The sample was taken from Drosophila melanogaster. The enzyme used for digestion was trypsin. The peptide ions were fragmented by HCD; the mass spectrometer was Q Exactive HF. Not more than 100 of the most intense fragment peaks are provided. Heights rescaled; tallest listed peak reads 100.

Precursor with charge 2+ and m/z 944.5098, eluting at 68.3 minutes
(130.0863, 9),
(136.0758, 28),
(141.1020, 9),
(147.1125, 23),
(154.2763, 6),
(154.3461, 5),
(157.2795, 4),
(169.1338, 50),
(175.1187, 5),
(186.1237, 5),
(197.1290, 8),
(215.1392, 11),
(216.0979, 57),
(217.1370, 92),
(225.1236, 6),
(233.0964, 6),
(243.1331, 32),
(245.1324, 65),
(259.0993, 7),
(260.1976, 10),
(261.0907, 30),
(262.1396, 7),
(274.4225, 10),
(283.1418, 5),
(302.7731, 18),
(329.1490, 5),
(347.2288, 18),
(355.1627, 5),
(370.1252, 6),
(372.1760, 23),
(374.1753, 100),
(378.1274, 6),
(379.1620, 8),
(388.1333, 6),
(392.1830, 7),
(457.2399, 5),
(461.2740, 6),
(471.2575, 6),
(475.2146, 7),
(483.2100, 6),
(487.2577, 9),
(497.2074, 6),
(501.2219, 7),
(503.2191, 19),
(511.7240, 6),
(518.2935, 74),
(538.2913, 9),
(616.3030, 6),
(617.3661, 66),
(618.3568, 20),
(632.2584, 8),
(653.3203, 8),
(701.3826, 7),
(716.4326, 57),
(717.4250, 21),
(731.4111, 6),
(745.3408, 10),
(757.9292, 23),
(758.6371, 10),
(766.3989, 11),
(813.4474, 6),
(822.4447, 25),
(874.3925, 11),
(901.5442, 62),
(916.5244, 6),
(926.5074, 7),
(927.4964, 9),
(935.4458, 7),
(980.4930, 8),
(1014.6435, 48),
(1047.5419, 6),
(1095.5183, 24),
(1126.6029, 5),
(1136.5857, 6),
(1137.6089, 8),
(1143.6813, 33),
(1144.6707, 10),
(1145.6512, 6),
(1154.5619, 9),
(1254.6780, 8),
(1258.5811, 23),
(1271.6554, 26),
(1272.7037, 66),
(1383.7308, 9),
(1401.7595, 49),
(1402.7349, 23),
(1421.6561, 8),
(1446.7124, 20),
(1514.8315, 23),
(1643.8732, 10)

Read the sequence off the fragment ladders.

Converting the precursor at m/z 944.5098 (2+) to neutral mass gives 1887.005 Da.

y ladder, starting at 19.018 for water plus a proton, read from the C-terminus:
y1 147.1125: +128.0947 = K
y2 260.1976: +113.0851 = L/I
y3 347.2288: +87.0312 = S
y4 461.2740: +114.0452 = N
y5 518.2935: +57.0195 = G
y6 617.3661: +99.0726 = V
y7 716.4326: +99.0665 = V
y8 901.5442: +185.1116 = K(+57.02)
y9 1014.6435: +113.0993 = L/I
y10 1143.6813: +129.0378 = E
y12 1401.7595: +258.0782 = tentatively E + E
y13 1514.8315: +113.0720 = L/I
y14 1643.8732: +129.0417 = E
Subtract the last y ion from the whole peptide (MH+): 244.14 = maybe F + P, or L/I + M; order not shown

b series, reading in from the N-terminus, initial value a proton (1.007):
b2 245.1324: +244.1251 = maybe F + P, or L/I + M; order not shown
b3 374.1753: +129.0429 = E
b4 487.2577: +113.0824 = L/I
b5 616.3030: +129.0453 = E
b6 745.3408: +129.0378 = E
b7 874.3925: +129.0517 = E
b? 1271.6554: +397.2629 = an unassigned stretch

Result: <gap 244.1251>ELEEELK[+57.0215]VVGNSLK, incomplete where a mass is shown. Leu and Ile weigh the same, so both are written L.

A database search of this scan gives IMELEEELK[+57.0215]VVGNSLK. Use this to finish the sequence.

Gap 244.1251 -> IM (244.125)
The peptide's calculated mass is 1887.002 Da.

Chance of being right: 90%
Matched peaks: y1-NH3 (130.0863) | y1 (147.1125) | internal-EL-CO (215.1392) | a2 (217.1370) | internal-EL-H2O (225.1236) | internal-ME-CO (233.0964) | internal-EL (243.1331) | b2 (245.1324) | y2 (260.1976) | internal-ME (261.0907) | y3 (347.2288) | internal-EEE-H2O (370.1252) | internal-ELE (372.1760) | b3 (374.1753) | internal-EEE (388.1333) | y4 (461.2740) | b4 (487.2577) | internal-ELEE (501.2219) | internal-MELE (503.2191) | y5 (518.2935) | b5 (616.3030) | y6 (617.3661) | y12++ (701.3826) | y7 (716.4326) | b6 (745.3408) | y13++ (757.9292) | y14-H2O++ (813.4474) | y14++ (822.4447) | b7 (874.3925) | y8 (901.5442) | y9 (1014.6435) | y10 (1143.6813) | b9-H2O (1154.5619) | b10 (1271.6554) | y11 (1272.7037) | y12-H2O (1383.7308) | y12 (1401.7595) | y13 (1514.8315) | y14 (1643.8732)